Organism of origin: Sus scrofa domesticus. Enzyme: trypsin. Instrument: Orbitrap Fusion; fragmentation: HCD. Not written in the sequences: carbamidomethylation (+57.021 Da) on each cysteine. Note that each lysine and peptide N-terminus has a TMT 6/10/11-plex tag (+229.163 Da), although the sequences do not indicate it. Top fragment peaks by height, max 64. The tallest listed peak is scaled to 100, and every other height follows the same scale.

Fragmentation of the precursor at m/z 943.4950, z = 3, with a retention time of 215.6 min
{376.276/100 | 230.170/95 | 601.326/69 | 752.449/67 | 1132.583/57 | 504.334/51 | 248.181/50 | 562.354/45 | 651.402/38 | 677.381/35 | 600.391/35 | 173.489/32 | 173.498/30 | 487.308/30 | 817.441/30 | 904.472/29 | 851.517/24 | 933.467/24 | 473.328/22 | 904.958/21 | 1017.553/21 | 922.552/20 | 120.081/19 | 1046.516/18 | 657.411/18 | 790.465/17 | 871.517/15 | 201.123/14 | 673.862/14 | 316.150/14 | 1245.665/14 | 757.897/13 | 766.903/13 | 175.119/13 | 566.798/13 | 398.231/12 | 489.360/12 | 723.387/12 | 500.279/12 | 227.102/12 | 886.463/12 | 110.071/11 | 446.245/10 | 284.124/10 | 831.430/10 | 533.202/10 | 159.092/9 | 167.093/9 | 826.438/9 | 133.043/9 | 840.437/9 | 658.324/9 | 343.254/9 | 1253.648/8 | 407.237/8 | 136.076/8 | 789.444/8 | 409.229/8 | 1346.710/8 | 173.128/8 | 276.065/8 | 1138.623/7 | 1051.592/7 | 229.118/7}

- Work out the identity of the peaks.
  F immonium 120.081
C(cam) immonium 133.043
int. SL-CO 173.128
int. SL 201.123
int. ID 229.118
cleaved tag 230.170
int. SID 316.150
y(1) 376.276
b(3) 487.308
y(2) 504.334
b(4) 600.391
y(3) 651.402
b(5) 657.411
y(4) 752.449
a(6) 789.444
b(6) 817.441
y(14)-NH3^2 840.437
y(5) 851.517
b(7)-H2O 886.463
b(7) 904.472
y(6) 922.552
b(8) 1017.553
y(7) 1051.592
b(9) 1132.583
y(8) 1138.623
b(10) 1245.665
y(9) 1253.648
b(11) 1346.710

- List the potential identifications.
  GSLLGCSIDITSAADSEAVTFQK (confidence 0.99)

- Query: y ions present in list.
  y1, y2, y3, y4, y5, y6, y7, y8 and y9.

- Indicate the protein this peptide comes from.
  Calpain-2 catalytic subunit (A0A8D1V4E1), residues 424 to 446; it is shared, with other genes numbering 11.

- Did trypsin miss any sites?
  Missed sites: 0.